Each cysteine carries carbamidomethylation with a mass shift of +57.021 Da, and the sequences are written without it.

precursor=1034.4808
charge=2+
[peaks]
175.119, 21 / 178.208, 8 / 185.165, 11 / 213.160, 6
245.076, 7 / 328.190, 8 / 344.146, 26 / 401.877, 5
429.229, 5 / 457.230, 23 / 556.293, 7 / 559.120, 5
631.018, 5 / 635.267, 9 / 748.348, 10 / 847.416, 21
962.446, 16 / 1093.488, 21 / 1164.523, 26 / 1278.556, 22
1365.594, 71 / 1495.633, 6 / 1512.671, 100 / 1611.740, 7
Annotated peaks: 175.119 y1, 635.267 y5, 748.348 y6, 847.416 y7, 962.446 y8, 1093.488 y9, 1164.523 y10, 1278.556 y11, 1365.594 y12, 1512.671 y13, 1611.740 y14, 213.160 b2, 328.190 b3, 457.230 b4, 556.293 b5, 1495.633 y13-NH3, 185.165 a2, 245.076 internal-DE, 344.146 internal-VDE
Likeliest peptide: LVDEVFSNAMDVLSEEDR, very strong, 99%
PTMs: none
Theoretical neutral mass: 2066.9467 Da
Mass error: +0.2 ppm
Backbone bonds with an ion: 13 of 17
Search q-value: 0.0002

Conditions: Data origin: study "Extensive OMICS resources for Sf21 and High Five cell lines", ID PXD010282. Species listed for the study: Spodoptera frugiperda and Trichoplusia ni. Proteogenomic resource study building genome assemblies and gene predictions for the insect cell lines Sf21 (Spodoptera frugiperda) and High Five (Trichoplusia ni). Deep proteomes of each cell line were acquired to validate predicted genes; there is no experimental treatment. Sample conditions: strain: High Five; material: cells; extract: tryptic peptides, high pH reversed-phase prefractionated; method: MaxQuant Andromeda peak list, HCD FTMS. The proteins underwent trypsin digestion. Note that fragments of known charge are reported as if singly charged.